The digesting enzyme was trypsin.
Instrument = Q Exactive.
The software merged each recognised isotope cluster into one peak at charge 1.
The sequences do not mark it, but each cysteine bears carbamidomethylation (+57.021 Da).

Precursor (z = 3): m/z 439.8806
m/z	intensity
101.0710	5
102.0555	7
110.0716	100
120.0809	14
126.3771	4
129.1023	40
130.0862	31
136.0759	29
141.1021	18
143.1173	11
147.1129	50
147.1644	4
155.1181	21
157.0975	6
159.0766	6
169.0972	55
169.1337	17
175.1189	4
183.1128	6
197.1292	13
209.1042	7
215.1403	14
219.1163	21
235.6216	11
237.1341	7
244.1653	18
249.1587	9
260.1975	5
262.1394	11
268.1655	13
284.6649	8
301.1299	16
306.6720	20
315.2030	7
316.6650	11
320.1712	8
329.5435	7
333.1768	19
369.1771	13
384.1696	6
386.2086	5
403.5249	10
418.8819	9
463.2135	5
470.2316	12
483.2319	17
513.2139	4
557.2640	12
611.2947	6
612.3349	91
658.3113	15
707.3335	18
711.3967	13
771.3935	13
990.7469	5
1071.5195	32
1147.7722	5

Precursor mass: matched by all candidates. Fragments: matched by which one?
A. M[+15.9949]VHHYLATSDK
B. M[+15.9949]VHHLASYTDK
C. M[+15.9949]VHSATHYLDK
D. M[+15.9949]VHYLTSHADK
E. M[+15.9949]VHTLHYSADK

Candidate D, M[+15.9949]VHYLTSHADK.

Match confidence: very high, 99%
Peak assignments: immonium H 110.0716, y(1)-H2O+ 129.1023, y(1)-NH3+ 130.0862, immonium Y 136.0759, y(1)+ 147.1129, b(2)-CH4SO+ 183.1128, a(2)+ 219.1163, y(4)++ 235.6216, y(2)+ 262.1394, b(3)-CH4SO+ 320.1712, y(3)+ 333.1768, b(3)+ 384.1696, y(7)++ 386.2086, y(4)+ 470.2316, b(4)-CH4SO+ 483.2319, y(5)+ 557.2640, y(6)+ 658.3113, y(7)+ 771.3935, y(9)+ 1071.5195